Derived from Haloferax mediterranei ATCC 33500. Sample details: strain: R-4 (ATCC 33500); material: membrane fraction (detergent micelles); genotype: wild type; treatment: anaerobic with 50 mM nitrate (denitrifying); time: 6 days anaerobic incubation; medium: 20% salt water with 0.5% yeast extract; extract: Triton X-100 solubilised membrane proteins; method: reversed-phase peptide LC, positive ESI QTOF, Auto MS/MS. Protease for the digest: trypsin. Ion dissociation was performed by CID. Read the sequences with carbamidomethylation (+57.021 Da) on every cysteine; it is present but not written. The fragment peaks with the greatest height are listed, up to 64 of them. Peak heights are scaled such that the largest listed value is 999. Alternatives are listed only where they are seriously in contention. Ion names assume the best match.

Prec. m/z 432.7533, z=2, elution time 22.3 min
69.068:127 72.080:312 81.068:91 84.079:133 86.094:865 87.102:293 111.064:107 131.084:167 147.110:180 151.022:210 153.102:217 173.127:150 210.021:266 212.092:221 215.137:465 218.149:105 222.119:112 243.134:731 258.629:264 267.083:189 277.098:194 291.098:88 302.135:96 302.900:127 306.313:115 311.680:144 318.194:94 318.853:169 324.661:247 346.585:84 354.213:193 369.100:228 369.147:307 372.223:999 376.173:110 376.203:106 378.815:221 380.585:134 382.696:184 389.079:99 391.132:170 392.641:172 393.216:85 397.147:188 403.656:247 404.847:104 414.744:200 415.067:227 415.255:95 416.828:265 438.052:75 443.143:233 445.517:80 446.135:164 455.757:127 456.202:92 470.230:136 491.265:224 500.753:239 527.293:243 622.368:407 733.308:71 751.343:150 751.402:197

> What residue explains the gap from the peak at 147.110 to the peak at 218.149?
Subtraction gives 71.039, which matches the residue mass of alanine (A) (71.037).

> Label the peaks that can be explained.
y_1 (147.110), y_2 (218.149), y_4 (372.223), y_6 (622.368), y_7 (751.402), y_7(2+) (376.203), b_2 (243.134), y_4-H2O (354.213), a_2 (215.137), imm(L/I) (86.094)

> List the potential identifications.
IELHPGAK [very likely, 95%]

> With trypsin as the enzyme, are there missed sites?
The peptide contains none.